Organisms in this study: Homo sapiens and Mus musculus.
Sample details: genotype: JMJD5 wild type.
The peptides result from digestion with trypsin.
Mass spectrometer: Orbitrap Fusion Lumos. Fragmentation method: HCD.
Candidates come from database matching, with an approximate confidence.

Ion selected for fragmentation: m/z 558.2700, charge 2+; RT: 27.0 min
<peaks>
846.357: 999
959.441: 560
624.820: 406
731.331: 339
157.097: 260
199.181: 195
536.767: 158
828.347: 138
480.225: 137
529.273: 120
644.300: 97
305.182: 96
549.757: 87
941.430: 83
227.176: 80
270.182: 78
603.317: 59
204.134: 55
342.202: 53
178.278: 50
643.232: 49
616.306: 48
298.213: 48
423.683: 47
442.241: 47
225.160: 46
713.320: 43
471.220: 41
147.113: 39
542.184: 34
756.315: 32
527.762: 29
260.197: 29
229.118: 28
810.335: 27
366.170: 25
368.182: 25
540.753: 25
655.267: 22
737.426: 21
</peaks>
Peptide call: [Carbamyl]-LLDSDSHTGK, favoured, 75%; alternatively another sequence or form, outside chance, 25%
Precursor neutral mass: 1114.525 Da
Fragment matches:
y1+	147.113
b1+	157.097
y2+	204.134
internal LD	229.118
b2+	270.182
y3+	305.182
y7++	366.170
y8++	423.683
y4+	442.241
y9-H2O++	471.220
y9++	480.225
y5+	529.273
p-NH3++	549.757
y6+	644.300
y7-H2O+	713.320
y7+	731.331
y8-H2O+	828.347
y8+	846.357
y9-H2O+	941.430
y9+	959.441